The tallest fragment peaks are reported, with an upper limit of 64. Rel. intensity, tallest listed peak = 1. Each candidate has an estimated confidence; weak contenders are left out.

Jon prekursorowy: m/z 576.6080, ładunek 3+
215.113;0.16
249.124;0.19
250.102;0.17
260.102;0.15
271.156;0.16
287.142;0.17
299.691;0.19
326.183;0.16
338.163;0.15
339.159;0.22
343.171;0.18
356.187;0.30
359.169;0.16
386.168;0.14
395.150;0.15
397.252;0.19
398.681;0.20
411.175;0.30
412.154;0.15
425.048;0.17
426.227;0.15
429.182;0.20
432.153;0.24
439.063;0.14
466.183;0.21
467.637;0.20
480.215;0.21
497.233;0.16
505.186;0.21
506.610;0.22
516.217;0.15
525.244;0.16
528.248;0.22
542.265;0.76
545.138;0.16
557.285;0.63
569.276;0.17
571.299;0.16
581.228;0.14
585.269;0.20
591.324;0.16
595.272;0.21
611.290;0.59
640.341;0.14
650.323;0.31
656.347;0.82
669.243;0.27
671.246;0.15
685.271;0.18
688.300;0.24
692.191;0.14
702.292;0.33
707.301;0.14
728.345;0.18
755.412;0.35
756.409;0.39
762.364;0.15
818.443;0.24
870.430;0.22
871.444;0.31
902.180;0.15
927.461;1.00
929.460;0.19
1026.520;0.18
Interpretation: WQNLC[Carbamidomethyl]VGDVVC[Carbamidomethyl]LHK (prob. 0.99)
Theoretical neutral mass: 1726.8283 Da | Precursor error: -15.1 ppm | Observed mass: 1726.802 Da
Ion assignments:
internal QNL 356.187
internal VVC[Carbamidomethyl] 359.169
y3 397.252
b3-H2O 411.175
b3-NH3 412.154
b3 429.182
internal QNLC[Carbamidomethyl] 516.217
b4-NH3 525.244
b4 542.265
y4 557.285
y10-NH3^2 585.269
y11^2 650.323
y5 656.347
b5-NH3 685.271
b5 702.292
y6 755.412
y13-H2O^2 762.364
y8 927.461
y9 1026.520

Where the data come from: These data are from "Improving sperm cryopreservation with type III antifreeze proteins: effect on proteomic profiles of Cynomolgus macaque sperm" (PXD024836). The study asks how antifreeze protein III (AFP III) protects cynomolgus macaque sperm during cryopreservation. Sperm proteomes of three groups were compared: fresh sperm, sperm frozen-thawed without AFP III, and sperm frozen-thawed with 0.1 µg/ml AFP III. Experimental condition: organism: Macaca fascicularis; material: sperm. The enzyme used for digestion was trypsin. The instrument used was timsTOF Pro.